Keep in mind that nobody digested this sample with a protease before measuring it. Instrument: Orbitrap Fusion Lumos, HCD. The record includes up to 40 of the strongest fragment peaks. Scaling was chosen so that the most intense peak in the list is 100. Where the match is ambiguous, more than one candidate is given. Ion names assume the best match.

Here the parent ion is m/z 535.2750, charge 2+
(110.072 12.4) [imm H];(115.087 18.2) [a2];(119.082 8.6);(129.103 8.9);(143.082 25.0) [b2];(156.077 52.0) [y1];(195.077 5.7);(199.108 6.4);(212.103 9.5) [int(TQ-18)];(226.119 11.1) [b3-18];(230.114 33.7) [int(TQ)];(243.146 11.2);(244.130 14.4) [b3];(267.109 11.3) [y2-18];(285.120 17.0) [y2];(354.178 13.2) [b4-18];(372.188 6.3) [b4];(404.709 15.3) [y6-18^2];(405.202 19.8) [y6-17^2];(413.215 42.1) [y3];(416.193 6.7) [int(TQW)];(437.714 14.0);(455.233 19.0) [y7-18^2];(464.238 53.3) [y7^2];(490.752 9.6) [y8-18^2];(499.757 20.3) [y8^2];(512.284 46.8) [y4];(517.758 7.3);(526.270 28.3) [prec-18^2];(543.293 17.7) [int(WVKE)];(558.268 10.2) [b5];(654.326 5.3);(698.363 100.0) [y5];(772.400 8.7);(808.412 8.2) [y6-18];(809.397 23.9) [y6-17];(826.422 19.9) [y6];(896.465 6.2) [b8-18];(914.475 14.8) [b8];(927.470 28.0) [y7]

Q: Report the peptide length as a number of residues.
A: Residue count: 9.

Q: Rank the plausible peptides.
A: AATQWVKEH
Certainty: 99%
Other candidates: -

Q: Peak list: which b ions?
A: b2, b3, b4, b5 and b8.

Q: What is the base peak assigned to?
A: The identity of the m/z 698.363 peak is y5: the last 5 residues (WVKEH), charge 1+.

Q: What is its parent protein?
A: 17-beta-hydroxysteroid dehydrogenase type 6 (HSD17B6, O14756), residues 92 to 100.